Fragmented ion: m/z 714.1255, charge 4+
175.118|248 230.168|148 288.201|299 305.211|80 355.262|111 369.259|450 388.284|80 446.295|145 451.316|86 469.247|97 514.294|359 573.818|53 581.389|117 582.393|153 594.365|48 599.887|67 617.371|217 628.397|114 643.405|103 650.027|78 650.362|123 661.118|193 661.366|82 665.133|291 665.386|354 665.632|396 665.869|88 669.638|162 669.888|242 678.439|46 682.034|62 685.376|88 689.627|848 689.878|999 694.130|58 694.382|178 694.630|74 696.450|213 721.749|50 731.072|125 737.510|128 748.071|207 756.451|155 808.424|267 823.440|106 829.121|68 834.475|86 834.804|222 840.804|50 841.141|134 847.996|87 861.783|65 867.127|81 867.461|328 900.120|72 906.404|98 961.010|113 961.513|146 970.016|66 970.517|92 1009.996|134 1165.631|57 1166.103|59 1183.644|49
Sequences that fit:
- [+304.2071]-K[+304.2071]PGPPLSPEIRS[+79.9663]PAGS[+79.9663]PELR (confidence 0.98)
Modified residues: a TMTpro tag on the N-terminus, a TMTpro tag on K1, phosphorylation on S12 and phosphorylation on S16
Chemical formula: C108[13C]14H205N29[15N]4O40P2
Precursor error: -4.2 ppm
Explained intensity: 44%
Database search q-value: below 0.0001
Source protein: Chromosome alignment-maintaining phosphoprotein 1 (CHAMP1, Q96JM3)
Residues: 421-440
Species: Homo sapiens
Observed mass: 2852.473 Da
Residues whose order the peaks leave open: P2-G3, P4-L6, P8-E9, I10-R11, P13-S16, P17-E18
Assignments: 175.118 (y1); 288.201 (y2); 305.211 (whole tag); 369.259 (b1++); 446.295 (b3++); 514.294 (y4); 594.365 (b11+++); 599.887 (b6++); 643.405 (b7++); 650.027 (b12+++); 650.362 (b12+++ iso1); 689.627 (precursor-H3PO4++++); 689.878 (precursor-H3PO4++++ iso1); 737.510 (b1); 756.451 (b9++); 808.424 (y8-H3PO4); 906.404 (y8); 1009.996 (y19-H3PO4++)

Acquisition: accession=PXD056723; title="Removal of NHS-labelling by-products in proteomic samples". The study covers Homo sapiens and Bos taurus. Sample conditions: strain: Expi293; material: cell line tryptic peptides; treatment: pooled quench conditions; extract: phosphopeptide enriched (Zr IMAC); pooled channels: Tris, hydroxylamine, methylamine quench. Proteolytic enzyme: trypsin. Acquisition: HCD on Orbitrap Ascend.